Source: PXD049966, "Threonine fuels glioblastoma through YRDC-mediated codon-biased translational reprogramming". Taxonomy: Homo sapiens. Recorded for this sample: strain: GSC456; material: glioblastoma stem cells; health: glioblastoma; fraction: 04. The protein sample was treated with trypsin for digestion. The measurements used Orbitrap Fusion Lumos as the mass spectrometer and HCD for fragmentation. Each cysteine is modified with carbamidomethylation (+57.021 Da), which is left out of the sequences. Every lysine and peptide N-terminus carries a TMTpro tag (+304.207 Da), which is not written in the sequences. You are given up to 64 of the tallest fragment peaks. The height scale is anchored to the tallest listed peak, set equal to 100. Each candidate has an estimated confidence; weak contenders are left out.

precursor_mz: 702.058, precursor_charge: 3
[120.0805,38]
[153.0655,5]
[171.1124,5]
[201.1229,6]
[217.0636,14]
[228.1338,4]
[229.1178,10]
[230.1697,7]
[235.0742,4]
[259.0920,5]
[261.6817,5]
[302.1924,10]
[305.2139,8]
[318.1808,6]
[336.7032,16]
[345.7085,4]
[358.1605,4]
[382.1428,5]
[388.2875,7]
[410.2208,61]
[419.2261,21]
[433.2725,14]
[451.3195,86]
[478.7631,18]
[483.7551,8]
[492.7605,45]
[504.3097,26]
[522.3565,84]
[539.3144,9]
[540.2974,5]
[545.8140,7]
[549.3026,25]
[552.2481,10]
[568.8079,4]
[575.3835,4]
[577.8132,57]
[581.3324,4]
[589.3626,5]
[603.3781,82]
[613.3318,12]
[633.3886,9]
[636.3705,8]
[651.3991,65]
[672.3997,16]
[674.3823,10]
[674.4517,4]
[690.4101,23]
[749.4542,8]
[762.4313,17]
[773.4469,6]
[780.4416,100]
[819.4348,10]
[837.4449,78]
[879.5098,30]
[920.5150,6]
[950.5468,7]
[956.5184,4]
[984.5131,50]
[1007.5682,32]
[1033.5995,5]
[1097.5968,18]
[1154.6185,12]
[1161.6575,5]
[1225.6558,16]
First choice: QAVSM(ox)FLGAVEEAK (near certain)
Modifications: oxidation on M5
Theoretical neutral mass: 2103.1531 Da
Intensity explained: 71%
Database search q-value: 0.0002
Source protein: Alpha-aminoadipic semialdehyde dehydrogenase (ALDH7A1, P49419)
Protein's organism: Homo sapiens
Fragment matches: 120.0805 [immonium F]; 171.1124 [int. AV]; 201.1229 [int. VE-28]; 217.0636 [int. SM(ox)-18]; 228.1338 [int. GAV]; 229.1178 [int. VE]; 235.0742 [int. SM(ox)]; 259.0920 [int. EE]; 261.6817 [y2^2+]; 305.2139 [whole tag]; 318.1808 [int. FLG]; 358.1605 [int. VEE]; 382.1428 [int. SM(ox)F]; 433.2725 [b1]; 451.3195 [y1]; 504.3097 [b2]; 522.3565 [y2]; 575.3835 [a3]; 603.3781 [b3]; 633.3886 [y3-18]; 651.3991 [y3]; 672.3997 [b4-18]; 690.4101 [b4]; 762.4313 [y4-18]; 773.4469 [b5-64]; 780.4416 [y4]; 819.4348 [b5-18]; 837.4449 [b5]; 879.5098 [y5]; 920.5150 [b6-64]; 950.5468 [y6]; 956.5184 [a6]; 984.5131 [b6]; 1007.5682 [y7]; 1033.5995 [b7-64]; 1097.5968 [b7]; 1154.6185 [b8]; 1161.6575 [b9-64]; 1225.6558 [b9]